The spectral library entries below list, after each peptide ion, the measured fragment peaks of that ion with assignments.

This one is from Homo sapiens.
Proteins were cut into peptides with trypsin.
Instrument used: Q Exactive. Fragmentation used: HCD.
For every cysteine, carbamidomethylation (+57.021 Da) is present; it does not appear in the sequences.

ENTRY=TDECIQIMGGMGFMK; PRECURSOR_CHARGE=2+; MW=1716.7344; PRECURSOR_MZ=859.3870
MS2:
[120.082,18.1] (imm F), [129.104,26.7] (y(1)-H2O),
[130.088,12.4] (y(1)-NH3), [131.120,43.6],
[136.077,18.3], [147.115,22.7] (y(1)),
[171.115,15.0], [175.122,11.3],
[216.102,14.0], [217.085,32.7] (b(2)),
[225.126,29.3], [242.152,82.3],
[243.143,20.5], [246.132,11.5],
[278.161,18.6] (y(2)), [288.085,42.2],
[290.085,16.7], [299.175,81.9],
[300.167,23.5], [346.127,21.9] (b(3)),
[359.162,16.5], [363.158,14.6],
[365.191,28.2], [384.269,19.4],
[387.157,12.8], [411.193,16.8],
[413.246,12.5], [415.150,21.9],
[428.216,15.0], [478.286,21.7],
[482.250,19.9] (y(4)), [506.143,24.5],
[541.307,17.1], [542.289,11.4],
[606.329,13.0], [609.315,13.5],
[613.306,12.0], [619.252,12.2] (b(5)),
[670.325,18.9] (y(6)), [693.370,41.2],
[694.351,13.2], [727.338,54.3] (y(7)),
[804.402,13.9], [821.427,33.8],
[841.428,14.8], [934.515,43.6],
[935.495,20.6], [942.518,19.1],
[968.495,100.0], [971.470,44.3] (y(9)),
[1063.555,77.3], [1082.503,32.9] (y(10)-NH3),
[1083.476,15.3], [1099.525,48.4] (y(10)),
[1115.567,38.8], [1176.645,60.6],
[1177.625,38.5], [1212.603,24.7] (y(11)),
[1243.603,11.4], [1305.687,59.4],
[1330.653,29.6], [1331.684,23.6],
[1372.631,12.4] (y(12)), [1475.767,72.4]
How sure: 99%